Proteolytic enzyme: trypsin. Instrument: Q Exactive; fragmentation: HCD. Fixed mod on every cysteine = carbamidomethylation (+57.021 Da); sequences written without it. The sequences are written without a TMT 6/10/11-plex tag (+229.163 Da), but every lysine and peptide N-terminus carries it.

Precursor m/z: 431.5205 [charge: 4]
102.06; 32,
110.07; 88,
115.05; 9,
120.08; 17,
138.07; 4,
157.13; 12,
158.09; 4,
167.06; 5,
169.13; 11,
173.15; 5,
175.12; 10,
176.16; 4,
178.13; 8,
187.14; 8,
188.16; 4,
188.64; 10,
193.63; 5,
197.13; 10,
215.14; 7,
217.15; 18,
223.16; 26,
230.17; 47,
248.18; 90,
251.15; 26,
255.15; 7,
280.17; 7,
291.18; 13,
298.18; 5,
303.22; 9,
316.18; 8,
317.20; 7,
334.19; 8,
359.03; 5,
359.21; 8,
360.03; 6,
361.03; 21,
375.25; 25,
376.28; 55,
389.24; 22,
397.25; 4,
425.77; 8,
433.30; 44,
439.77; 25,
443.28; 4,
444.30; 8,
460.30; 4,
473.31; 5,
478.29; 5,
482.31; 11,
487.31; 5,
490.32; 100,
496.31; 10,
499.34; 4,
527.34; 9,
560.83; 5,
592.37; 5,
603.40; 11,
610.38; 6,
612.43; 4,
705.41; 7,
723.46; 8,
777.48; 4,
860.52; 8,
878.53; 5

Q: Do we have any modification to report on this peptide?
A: No modification to report.

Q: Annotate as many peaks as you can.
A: {"490.32": "y3", "110.07": "immonium H", "376.28": "y1", "230.17": "cleaved tag", "433.30": "y2", "102.06": "immonium E", "439.77": "b6++", "389.24": "b5++", "217.15": "y2++", "291.18": "b3++", "169.13": "int. PV-CO", "603.40": "y4", "197.13": "int. PV", "188.64": "y1++", "496.31": "b7++", "115.05": "int. GG", "860.52": "b6-H2O", "187.14": "int. LT-CO", "215.14": "int. LT", "280.17": "int. TPV-H2O", "298.18": "int. TPV", "487.31": "b7-H2O++", "878.53": "b6", "560.83": "b8++", "777.48": "b5"}

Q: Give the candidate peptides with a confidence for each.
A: HLTPVTLELGGK [near certain, 99%]